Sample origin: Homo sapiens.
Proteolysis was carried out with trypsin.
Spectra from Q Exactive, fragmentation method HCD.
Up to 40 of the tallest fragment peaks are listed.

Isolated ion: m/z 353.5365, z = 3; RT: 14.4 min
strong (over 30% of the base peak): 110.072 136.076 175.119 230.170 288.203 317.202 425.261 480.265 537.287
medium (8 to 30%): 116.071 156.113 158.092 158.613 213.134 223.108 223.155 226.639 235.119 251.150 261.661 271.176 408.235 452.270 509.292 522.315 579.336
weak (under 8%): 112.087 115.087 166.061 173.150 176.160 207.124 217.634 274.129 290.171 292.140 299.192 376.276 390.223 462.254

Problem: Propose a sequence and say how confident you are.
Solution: {"(tmt)-SYGPHLR": 0.99}

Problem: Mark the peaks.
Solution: {"110.072": "immonium H", "112.087": "immonium R-NH3", "136.076": "immonium Y", "158.092": "y1-NH3", "175.119": "y1", "207.124": "int. PH-CO", "213.134": "y3^2", "223.155": "int. HL-CO", "230.170": "intact tag", "235.119": "int. PH", "251.150": "int. HL", "261.661": "y4^2", "271.176": "y2-NH3", "288.203": "y2", "290.171": "y5^2", "292.140": "int. GPH", "317.202": "b1", "408.235": "y3-NH3", "425.261": "y3", "452.270": "a2", "462.254": "b2-H2O", "480.265": "b2", "509.292": "a3", "522.315": "y4", "537.287": "b3", "579.336": "y5"}

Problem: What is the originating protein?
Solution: Keratocan (KERA, O60938), residues 317 to 323.

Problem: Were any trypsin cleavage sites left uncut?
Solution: No missed cleavages.

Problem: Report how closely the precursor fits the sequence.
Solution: Since the calculated m/z is 353.5363, the error works out to +0.5 ppm.